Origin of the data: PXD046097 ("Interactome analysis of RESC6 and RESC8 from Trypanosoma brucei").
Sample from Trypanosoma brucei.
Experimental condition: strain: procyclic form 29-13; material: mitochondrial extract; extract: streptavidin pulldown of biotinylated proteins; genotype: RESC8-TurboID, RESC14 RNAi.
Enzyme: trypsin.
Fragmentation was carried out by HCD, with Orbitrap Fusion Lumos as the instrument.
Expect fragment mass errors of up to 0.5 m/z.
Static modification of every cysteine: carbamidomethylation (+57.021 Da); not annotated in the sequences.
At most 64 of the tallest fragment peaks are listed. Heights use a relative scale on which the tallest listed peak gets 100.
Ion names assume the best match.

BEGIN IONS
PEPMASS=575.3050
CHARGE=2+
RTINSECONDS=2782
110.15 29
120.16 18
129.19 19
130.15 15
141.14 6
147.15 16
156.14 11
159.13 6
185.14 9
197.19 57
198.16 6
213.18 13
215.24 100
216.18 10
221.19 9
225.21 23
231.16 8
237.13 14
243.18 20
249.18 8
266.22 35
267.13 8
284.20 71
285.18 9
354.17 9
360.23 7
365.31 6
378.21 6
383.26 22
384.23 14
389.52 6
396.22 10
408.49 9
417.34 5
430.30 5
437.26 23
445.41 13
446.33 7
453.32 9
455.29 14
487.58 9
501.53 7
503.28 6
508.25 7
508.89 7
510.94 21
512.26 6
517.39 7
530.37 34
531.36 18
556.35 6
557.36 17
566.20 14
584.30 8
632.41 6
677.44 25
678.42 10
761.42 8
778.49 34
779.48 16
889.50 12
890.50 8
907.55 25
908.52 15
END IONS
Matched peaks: 147.15 is y1+ +K; 284.20 is y2+ +H; 383.26 is y3+ +V; 530.37 is y4+ +F; 677.44 is y5+ +F; 778.49 is y6+ +T; 907.55 is y7+ +E; 510.94 is y8++ +L; 243.18 is b2+ +EL; 129.19 is y1-H2O+; 365.31 is y3-H2O+; 761.42 is y6-NH3+; 889.50 is y7-H2O+; 225.21 is b2-H2O+; 354.17 is b3-H2O+; 455.29 is b4-H2O+; 215.24 is a2+; 566.20 is precursor-H2O++; 110.15 is H immonium; 120.16 is F immonium; 678.42 is y5+ 13C; 779.48 is y6+ 13C; 908.52 is y7+ 13C
Top candidate: ELETFFVHK
Confidence: very strong
Competing matches: none in contention
Modifications: none; Calculated monoisotopic mass: 1148.5866 Da; Mass error: +7.7 ppm; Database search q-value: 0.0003; Observed mass: 1148.595 Da; Residues whose order the peaks leave open: none